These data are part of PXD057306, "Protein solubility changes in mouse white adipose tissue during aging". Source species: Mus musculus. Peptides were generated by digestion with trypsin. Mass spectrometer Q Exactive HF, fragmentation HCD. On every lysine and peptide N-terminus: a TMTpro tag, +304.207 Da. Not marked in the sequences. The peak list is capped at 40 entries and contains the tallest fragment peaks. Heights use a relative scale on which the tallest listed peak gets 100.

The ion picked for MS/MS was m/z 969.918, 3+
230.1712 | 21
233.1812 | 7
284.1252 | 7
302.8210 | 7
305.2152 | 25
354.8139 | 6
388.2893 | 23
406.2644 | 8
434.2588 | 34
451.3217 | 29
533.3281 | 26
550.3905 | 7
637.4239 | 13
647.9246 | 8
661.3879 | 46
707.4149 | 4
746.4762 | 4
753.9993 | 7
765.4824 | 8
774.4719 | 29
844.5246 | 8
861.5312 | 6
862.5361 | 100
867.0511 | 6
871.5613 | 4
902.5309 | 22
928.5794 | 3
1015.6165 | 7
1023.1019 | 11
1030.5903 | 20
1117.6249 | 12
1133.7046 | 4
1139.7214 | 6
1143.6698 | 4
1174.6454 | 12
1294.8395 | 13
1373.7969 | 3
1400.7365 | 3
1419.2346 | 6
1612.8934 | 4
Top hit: EVQLQQSGPELVKPGASVK selected as M+1
How sure: fairly confident
Theoretical neutral mass: 2905.7058 Da; Matched intensity: 81%; Cleavages seen: 15 of 18; Order not fixed by the main ion series: P9-E10, L11-V12, G15-A16
Peak assignments:
284.1252 int(GPE)
305.2152 intact tag
406.2644 a1
434.2588 b1
451.3217 y1
533.3281 b2
550.3905 y2
637.4239 y3
647.9246 y7^2
661.3879 b3
746.4762 a4
753.9993 y9^2
765.4824 y5
774.4719 b4
844.5246 y6-H2O
862.5361 y6
867.0511 y11^2
871.5613 int(PELVK)
902.5309 b5
1023.1019 b13^2
1030.5903 b6
1117.6249 b7
1174.6454 b8
1294.8395 y7
1400.7365 b10
1612.8934 b12